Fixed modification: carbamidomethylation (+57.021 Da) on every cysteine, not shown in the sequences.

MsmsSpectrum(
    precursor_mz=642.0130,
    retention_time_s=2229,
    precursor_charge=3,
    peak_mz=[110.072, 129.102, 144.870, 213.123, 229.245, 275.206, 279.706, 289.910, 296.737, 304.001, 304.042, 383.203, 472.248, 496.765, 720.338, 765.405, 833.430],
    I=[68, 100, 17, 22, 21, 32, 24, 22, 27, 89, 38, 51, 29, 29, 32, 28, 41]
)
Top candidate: KINSNAHINVLSNEDKK
Reliability: 90%
Mods: none; Formula: C81H138N26O28; Cleavages seen: 5 of 16; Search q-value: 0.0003; Precursor neutral mass: 1923.017 Da; Residues the ladder does not order: K1-H7, I8-N9, S12-D15
What each peak is: {"110.072": "imm. H", "129.102": "y1-H2O", "275.206": "y2", "383.203": "b7^2", "496.765": "b9^2", "720.338": "y6", "765.405": "b7", "833.430": "y7"}

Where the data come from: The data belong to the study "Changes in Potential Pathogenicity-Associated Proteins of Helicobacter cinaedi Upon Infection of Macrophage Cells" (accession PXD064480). Taxon: Helicobacter cinaedi CCUG 18818 = ATCC BAA-847. The sample: strain: ATCC BAA-847. The enzyme used for digestion was trypsin. Analysis was carried out on Q Exactive HF.